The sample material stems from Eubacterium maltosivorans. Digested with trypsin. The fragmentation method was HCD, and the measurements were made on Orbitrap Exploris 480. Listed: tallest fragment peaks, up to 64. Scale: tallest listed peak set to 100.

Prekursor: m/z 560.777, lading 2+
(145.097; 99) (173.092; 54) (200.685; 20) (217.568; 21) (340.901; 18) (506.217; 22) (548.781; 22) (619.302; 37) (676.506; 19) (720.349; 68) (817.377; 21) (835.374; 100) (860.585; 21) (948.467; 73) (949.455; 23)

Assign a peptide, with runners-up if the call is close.
TALDTLDESR
Confidence: 0.99

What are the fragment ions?
- a2, 145.097
- b2, 173.092
- y4, 506.217
- y5, 619.302
- y6, 720.349
- y7, 835.374
- y8, 948.467

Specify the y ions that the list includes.
y4, y5, y6, y7 and y8.

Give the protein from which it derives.
V-type ATP synthase subunit E (CPZ25_003365, A0A4P9C4W3), residues 91 to 100.